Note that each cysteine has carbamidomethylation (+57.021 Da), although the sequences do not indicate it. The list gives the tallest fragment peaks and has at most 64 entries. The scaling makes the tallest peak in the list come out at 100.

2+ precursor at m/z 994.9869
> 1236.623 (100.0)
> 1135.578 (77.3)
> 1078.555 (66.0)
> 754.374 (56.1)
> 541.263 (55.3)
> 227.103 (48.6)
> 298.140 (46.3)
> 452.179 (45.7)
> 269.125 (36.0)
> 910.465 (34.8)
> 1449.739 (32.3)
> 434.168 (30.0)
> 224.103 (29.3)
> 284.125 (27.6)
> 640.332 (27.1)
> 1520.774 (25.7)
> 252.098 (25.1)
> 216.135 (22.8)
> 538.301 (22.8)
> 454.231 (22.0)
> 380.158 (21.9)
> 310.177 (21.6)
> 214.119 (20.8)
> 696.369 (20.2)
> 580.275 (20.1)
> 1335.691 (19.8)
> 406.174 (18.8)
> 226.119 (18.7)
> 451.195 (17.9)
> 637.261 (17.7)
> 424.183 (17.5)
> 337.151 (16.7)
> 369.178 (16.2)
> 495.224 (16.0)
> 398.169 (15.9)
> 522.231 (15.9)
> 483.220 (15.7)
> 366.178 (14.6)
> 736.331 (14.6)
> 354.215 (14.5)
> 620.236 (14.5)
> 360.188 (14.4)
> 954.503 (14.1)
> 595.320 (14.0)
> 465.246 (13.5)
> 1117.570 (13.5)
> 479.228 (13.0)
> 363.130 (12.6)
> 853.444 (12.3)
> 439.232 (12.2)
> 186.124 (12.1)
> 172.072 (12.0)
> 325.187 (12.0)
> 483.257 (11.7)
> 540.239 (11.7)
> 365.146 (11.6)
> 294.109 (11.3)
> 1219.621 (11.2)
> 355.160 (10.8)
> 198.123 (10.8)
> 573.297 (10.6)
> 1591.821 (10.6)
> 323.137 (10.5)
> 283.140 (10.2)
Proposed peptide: NGPEAANVTGPAGVNVSGSKY, firm, 99%
PTMs: none; Calculated monoisotopic mass: 1987.9599 Da; Error: -0.3 ppm; From protein: CSD domain-containing protein (cey-3, P91398); Organism: Caenorhabditis elegans; Observed mass: 1987.959 Da; Termini: one end was not made by the enzyme; Residues the ladder does not order: N1-G2, P11-A12, G18-S19, K20-Y21
Explained peaks:
- y13, 1236.623
- y12, 1135.578
- y11, 1078.555
- y7, 754.374
- y5, 541.263
- int(PE), 227.103
- int(PEA), 298.140
- b5-17, 452.179
- b3, 269.125
- y9, 910.465
- y15, 1449.739
- int(GPE), 284.125
- y6, 640.332
- y16, 1520.774
- b3-17, 252.098
- int(SK), 216.135
- int(PAGVNV), 538.301
- y4, 454.231
- b4-18, 380.158
- y2, 310.177
- int(NV), 214.119
- y14, 1335.691
- int(GPA), 226.119
- b5-18, 451.195
- b7-17, 637.261
- int(PEAA), 369.178
- b4, 398.169
- b6-18, 522.231
- int(PEAAN), 483.220
- b8-17, 736.331
- int(SGSK), 360.188
- y12-18, 1117.570
- y8, 853.444
- int(PAGVN), 439.232
- int(NV-28), 186.124
- b2, 172.072
- int(PAGV), 325.187
- b6, 540.239
- int(GPEA), 355.160
- int(SK-18), 198.123
- y17, 1591.821
- int(GPAG), 283.140

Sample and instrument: Biological source: Caenorhabditis elegans. The sample: strain: syp-4::ha(ie29); gfp::cosa-1(meIs8); genotype: HA-tagged SYP-4, GFP-tagged COSA-1; material: meiotic nuclei from germline; time: young adult (48 hours after L1); medium: peptone-enriched nematode growth medium with E. coli OP50; treatment: bait: anti-HA antibody (SYP-4::HA); extract: anti-HA immunoprecipitation, in-gel digestion. Enzyme: chymotrypsin.